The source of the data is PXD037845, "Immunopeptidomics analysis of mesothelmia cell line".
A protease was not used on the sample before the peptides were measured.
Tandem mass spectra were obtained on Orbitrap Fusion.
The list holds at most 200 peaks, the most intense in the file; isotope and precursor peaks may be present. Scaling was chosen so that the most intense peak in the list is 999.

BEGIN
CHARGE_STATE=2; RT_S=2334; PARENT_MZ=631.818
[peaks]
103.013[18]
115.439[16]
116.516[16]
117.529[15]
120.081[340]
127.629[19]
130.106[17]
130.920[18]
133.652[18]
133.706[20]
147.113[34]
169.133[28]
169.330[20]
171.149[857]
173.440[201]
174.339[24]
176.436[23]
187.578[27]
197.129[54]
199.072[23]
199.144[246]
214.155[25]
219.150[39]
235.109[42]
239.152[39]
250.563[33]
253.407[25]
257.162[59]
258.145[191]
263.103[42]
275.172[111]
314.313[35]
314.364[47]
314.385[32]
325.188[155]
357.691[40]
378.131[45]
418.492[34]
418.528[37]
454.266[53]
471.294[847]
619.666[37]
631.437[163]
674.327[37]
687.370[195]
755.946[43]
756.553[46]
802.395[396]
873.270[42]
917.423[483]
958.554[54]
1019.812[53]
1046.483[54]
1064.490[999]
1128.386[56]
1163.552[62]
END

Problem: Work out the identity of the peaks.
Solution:
- y1 +K, 147.113
- y2 +Q, 275.172
- y4 +PV, 471.294
- y6 +SE, 687.370
- y7 +D, 802.395
- y8 +D, 917.423
- y9 +F, 1064.490
- y10 +V, 1163.552
- b2 +VV, 199.144
- y2-H2O, 257.162
- y2-NH3, 258.145
- y4-NH3, 454.266
- y9-H2O, 1046.483
- a2, 171.149
- int. PV-CO, 169.133
- int. PV, 197.129
- int. FD-CO, 235.109
- int. FD, 263.103
- int. PVQ, 325.188
- int. FDD, 378.131
- imm F, 120.081

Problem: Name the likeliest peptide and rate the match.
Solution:
1. VVFDDSEPVQK: confident, 99%